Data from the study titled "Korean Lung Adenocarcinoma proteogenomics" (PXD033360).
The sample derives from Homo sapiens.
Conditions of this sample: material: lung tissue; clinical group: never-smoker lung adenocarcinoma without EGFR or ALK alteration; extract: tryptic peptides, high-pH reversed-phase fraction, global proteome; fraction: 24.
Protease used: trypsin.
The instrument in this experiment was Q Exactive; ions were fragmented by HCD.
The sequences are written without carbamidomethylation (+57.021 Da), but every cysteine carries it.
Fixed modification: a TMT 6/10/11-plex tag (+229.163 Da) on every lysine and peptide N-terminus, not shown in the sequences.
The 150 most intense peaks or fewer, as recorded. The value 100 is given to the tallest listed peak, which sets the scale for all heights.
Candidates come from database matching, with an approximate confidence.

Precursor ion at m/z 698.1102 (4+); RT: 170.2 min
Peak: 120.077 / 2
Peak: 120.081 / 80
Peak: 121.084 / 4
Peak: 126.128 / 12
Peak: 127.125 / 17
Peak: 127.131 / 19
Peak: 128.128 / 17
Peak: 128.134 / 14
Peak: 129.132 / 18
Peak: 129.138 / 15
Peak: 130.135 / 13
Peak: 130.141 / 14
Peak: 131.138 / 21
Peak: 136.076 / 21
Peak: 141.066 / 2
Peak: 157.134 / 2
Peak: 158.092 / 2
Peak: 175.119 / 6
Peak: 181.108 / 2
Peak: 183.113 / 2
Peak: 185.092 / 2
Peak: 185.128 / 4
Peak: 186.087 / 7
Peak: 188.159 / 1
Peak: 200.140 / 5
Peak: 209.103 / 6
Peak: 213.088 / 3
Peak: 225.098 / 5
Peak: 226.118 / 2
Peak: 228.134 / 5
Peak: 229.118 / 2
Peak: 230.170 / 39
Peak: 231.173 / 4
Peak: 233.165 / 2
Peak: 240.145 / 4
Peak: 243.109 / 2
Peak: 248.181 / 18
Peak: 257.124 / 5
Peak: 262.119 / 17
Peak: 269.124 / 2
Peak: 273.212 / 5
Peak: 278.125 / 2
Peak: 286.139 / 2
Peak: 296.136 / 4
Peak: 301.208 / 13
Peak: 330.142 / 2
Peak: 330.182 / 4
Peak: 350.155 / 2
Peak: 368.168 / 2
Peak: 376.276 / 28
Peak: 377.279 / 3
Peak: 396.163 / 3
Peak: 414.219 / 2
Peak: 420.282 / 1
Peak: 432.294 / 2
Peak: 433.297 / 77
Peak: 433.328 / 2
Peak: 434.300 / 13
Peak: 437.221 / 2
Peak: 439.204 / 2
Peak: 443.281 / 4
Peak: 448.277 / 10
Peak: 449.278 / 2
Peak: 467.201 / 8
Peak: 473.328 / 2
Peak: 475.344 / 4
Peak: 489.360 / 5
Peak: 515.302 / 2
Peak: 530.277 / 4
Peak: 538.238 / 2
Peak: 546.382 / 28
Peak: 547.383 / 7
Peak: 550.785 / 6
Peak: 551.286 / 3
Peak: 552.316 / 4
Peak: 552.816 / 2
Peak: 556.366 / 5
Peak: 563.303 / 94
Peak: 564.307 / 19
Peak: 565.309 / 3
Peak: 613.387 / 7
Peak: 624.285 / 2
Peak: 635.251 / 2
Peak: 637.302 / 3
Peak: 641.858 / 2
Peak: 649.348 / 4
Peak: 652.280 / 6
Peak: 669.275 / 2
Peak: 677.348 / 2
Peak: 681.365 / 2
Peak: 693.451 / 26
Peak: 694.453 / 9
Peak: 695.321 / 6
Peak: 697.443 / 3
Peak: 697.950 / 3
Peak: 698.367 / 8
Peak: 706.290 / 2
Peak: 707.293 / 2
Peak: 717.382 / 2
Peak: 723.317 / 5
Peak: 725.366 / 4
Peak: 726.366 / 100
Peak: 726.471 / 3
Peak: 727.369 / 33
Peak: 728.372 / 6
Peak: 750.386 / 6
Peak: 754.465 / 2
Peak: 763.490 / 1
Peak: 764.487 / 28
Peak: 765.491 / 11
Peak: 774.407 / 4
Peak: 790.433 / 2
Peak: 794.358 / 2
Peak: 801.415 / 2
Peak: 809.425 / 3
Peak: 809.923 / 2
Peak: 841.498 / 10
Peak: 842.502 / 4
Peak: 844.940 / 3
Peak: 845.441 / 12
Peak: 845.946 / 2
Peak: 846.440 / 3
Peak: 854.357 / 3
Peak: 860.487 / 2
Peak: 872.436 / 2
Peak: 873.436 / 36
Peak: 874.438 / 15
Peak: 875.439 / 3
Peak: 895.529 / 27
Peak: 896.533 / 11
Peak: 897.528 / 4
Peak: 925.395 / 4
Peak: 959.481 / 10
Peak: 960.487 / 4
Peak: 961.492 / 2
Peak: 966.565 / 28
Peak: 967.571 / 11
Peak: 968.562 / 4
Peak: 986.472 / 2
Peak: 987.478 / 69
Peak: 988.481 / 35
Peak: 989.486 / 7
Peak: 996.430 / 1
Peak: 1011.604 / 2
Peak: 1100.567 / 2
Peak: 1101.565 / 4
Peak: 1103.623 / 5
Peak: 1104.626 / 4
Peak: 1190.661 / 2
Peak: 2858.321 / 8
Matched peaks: 376.276: y1+ +K; 433.297: y2+ +G; 546.382: y3+ +L; 693.451: y4+ +F; 764.487: y5+ +A; 895.529: y6+ +M; 966.565: y7+ +A; 1103.623: y8+ +H; 552.316: y8++; 1190.661: y9+ +S; 681.365: y11++ +GN; 809.425: y14++ +ANA; 844.940: y15++ +A; 301.208: b1+ +A; 448.277: b2+ +F; 563.303: b3+ +D; 726.366: b4+ +Y; 873.436: b5+ +F; 987.478: b6+ +N; 1100.567: b7+ +L; 273.212: a1+; 420.282: a2+; 845.441: a5+; 959.481: a6+; 157.134: int LA-CO; 158.092: int AN-CO; 181.108: int HA-CO; 185.128: int LA; 186.087: int AN; 200.140: int NL-CO; 209.103: int HA; 225.098: int SH; 228.134: int NL; 243.109: int NAG; 257.124: int AAN; 262.119: int FN; 278.125: int SHA-H2O; 296.136: int SHA; 330.142: int AGNS; 350.155: int MAF; 396.163: int GNSH; 120.081: imm F; 136.076: imm Y; 230.170: intact tag; 126.128: tag reporter; 127.125: tag reporter; 127.131: tag reporter; 128.128: tag reporter; 128.134: tag reporter; 129.132: tag reporter; 129.138: tag reporter; 130.135: tag reporter; 130.141: tag reporter; 131.138: tag reporter; 121.084: imm F isotope; 231.173: intact tag isotope; 377.279: y1+ isotope; 434.300: y2+ isotope; 449.278: b2+ isotope; 547.383: y3+ isotope; 552.816: y8++ isotope; 564.307: b3+ isotope; 565.309: b3+ 2nd isotope; 694.453: y4+ isotope; 727.369: b4+ isotope; 728.372: b4+ 2nd isotope; 765.491: y5+ isotope; 809.923: y14++ isotope; 846.440: a5+ isotope; 874.438: b5+ isotope; 875.439: b5+ 2nd isotope; 896.533: y6+ isotope; 960.487: a6+ isotope; 961.492: a6+ 2nd isotope; 967.571: y7+ isotope; 988.481: b6+ isotope; 989.486: b6+ 2nd isotope; 1101.565: b7+ isotope; 1104.626: y8+ isotope
Candidate: AFDYFNLAANAGNSHAMAFLGK as its M+1 isotope (confidence 65%) or AFDYFNLAAN[+0.9840]AGNSHAMAFLGK (confidence 15%)
Protein: Protein sel-1 homolog 1 (SEL1L, Q9UBV2)
Location: 397-418
Precursor neutral mass: 2788.412 Da (M+1 peak)